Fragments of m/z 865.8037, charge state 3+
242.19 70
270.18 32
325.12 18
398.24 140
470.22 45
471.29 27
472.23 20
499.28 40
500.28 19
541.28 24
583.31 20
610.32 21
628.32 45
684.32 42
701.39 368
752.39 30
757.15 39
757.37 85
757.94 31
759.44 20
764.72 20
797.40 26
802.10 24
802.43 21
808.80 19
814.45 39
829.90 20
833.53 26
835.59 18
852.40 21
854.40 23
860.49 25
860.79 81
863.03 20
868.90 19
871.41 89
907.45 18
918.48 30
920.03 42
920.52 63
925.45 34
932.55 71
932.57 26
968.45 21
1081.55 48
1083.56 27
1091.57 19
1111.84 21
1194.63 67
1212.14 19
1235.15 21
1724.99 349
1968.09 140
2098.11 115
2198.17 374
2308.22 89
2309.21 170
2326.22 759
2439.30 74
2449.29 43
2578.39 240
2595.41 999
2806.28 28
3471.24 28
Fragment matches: 932.55 (y10); 701.39 (y14 2+); 757.94 (y15 2+ +L); 1724.99 (y17 +PL); 920.03 (y18 2+ +N); 1968.09 (y19 +E); 2326.22 (y22 +QTE); 2439.30 (y23 +L); 270.18 (b2 +(cam)-VL); 398.24 (b3 +Q); 499.28 (b4 +T); 628.32 (b5 +E); 757.37 (b6 +E); 871.41 (b7 +N); 968.45 (b8 +P); 1081.55 (b9 +L); 1194.63 (b10 +L); 2198.17 (b20); 2449.29 (b23 +PGP); 2308.22 (y22-H2O); 2309.21 (y22-NH3); 610.32 (b5-H2O); 854.40 (b7-NH3); 242.19 (a2); 471.29 (a4); 2595.41 (prec); 470.22 (internal PDEK)
Peptide call: (cam)-VLQTEENPLLPDEKPAPGLVPGPK (80%)

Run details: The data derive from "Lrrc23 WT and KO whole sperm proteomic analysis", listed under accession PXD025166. The sample analysed here came from Mus musculus. Experimental condition: material: sperm; genotype: wild type; extract: urea lysate, trypsin digest. Digestion protease: trypsin. Instrument for these spectra: timsTOF Pro.